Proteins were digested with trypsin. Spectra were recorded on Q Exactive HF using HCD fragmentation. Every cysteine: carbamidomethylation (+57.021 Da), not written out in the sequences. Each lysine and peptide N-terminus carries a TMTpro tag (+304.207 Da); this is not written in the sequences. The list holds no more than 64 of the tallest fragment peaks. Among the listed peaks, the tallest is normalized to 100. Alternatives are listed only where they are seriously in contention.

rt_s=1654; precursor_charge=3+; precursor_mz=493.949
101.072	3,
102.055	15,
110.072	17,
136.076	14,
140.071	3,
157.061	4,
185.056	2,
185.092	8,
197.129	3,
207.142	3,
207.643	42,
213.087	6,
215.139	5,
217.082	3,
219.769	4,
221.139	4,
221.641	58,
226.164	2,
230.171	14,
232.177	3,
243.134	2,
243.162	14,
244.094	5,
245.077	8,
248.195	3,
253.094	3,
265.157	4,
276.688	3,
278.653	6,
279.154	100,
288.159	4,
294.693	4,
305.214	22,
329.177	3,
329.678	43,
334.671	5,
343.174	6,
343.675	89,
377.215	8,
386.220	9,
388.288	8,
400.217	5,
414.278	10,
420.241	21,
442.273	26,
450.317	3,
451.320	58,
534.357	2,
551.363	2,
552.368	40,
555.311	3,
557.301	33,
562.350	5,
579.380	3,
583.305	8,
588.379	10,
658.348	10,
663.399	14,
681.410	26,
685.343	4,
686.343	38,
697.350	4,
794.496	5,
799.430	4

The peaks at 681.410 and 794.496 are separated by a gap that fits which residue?
Measured gap 113.086 versus residue mass 113.084: a match to leucine or isoleucine (L/I).

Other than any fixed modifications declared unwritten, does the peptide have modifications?
No modifications to list.

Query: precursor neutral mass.
Subtract 1.00728 from the m/z and multiply the result by 3: 1478.825 Da.

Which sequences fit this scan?
HDEIETK (confidence 0.99)

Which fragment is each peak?
451.32  y1
226.16  y1 2+
552.37  y2
276.69  y2 2+
681.41  y3
794.50  y4
442.27  b1
221.64  b1 2+
557.30  b2
279.15  b2 2+
686.34  b3
343.68  b3 2+
799.43  b4
400.22  b4 2+
534.36  y2-H2O
663.40  y3-H2O
334.67  b3-H2O 2+
414.28  a1
658.35  a3
215.14  internal EI-CO
217.08  internal DE-CO
243.13  internal EI
245.08  internal DE
102.06  immonium E
110.07  immonium H
305.21  cleaved tag

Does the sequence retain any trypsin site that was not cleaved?
None were missed.